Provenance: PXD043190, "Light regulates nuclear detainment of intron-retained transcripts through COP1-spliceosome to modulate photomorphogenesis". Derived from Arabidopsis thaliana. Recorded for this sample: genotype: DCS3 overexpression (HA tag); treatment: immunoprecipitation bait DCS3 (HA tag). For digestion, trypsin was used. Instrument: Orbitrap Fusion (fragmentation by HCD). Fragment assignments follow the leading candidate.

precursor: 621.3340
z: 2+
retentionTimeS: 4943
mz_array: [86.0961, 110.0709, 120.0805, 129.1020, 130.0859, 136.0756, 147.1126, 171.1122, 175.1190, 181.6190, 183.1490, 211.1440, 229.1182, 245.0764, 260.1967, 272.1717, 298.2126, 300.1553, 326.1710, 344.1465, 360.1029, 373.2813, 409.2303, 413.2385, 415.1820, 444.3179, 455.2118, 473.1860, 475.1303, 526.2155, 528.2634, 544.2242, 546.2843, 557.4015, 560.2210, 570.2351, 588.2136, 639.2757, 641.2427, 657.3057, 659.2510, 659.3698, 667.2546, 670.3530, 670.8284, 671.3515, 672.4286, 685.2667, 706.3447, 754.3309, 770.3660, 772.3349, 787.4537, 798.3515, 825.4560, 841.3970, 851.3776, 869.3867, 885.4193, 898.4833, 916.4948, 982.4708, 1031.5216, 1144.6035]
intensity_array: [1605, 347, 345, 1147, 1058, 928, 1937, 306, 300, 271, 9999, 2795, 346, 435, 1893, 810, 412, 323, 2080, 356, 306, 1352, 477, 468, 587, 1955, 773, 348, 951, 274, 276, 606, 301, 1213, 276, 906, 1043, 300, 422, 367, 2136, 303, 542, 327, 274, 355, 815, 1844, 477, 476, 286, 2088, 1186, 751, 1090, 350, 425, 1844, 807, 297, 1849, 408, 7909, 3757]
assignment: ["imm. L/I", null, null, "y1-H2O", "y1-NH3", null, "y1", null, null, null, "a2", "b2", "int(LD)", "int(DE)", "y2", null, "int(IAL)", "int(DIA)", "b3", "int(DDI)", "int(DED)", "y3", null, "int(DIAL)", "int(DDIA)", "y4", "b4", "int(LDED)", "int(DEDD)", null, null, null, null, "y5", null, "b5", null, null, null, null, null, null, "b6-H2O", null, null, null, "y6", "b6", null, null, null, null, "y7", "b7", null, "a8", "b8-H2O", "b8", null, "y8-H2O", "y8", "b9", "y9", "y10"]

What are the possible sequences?
PLDEDDIALLK 0.99

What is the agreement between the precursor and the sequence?
The theoretical value, m/z 621.3348, yields a relative error of -1.3 ppm.

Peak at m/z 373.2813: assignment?
The peak at m/z 373.2813 is assigned to y3, which represents the last 3 residues (LLK), charge 1+.